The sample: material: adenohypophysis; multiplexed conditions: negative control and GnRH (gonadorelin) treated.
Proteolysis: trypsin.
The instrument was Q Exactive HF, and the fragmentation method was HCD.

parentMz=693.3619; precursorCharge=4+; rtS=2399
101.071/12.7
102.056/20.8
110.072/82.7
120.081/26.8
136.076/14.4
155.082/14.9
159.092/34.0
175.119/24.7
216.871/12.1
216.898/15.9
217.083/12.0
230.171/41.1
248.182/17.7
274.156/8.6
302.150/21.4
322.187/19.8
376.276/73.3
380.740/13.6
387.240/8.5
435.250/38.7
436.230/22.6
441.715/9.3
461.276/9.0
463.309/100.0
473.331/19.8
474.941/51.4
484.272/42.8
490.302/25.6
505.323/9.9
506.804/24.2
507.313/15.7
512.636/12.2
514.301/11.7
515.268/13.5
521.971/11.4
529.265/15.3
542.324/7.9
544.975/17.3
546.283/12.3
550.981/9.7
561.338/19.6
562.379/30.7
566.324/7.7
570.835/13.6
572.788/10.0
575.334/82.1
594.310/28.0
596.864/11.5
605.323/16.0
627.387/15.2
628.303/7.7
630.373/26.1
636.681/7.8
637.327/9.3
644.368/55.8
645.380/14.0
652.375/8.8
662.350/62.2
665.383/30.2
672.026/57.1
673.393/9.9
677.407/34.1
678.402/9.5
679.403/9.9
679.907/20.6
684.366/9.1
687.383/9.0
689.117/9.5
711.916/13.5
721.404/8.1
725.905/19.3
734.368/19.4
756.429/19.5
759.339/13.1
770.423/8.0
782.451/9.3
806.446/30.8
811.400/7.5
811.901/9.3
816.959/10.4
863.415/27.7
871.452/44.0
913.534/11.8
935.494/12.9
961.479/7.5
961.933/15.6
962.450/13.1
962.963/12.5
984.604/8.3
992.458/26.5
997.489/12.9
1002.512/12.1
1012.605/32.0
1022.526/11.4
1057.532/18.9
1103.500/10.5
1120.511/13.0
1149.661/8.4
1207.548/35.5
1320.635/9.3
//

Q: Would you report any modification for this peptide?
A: Yes, the peptide is modified: a TMT 6/10/11-plex tag on the N-terminus.

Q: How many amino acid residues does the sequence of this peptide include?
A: 22 residues long.

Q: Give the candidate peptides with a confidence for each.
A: [TMT6plex]-LRDEAVVHPGFLSQEEEDTLTR
Assignment confidence: 0.99

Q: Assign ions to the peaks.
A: y1 at 175.12 | y4 at 490.30 | y5 at 605.32 | y6 at 734.37 | y7 at 863.42 | y8 at 992.46 | y9 at 1120.51 | y10 at 1207.55 | y11 at 1320.64 | y14²⁺ at 811.40 | b6 at 913.53 | b7 at 1012.61 | b7²⁺ at 506.80 | b8 at 1149.66 | b8²⁺ at 575.33 | b10²⁺ at 652.38 | b10³⁺ at 435.25 | b11²⁺ at 725.91 | b11³⁺ at 484.27 | b12²⁺ at 782.45 | b12³⁺ at 521.97 | b13³⁺ at 550.98 | b15³⁺ at 636.68 | y9-NH3 at 1103.50 | b8-H2O²⁺ at 566.32 | b13-H2O²⁺ at 816.96 | a7 at 984.60 | prec-NH3⁴⁺ at 689.12 | PGF internal at 302.15 | imm. Q at 101.07 | imm. E at 102.06 | imm. H at 110.07 | imm. F at 120.08 | whole tag at 230.17 | y14²⁺ 13C at 811.90

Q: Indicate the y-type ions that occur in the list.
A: y1, y4, y5, y6, y7, y8, y9, y10, y11 and y14.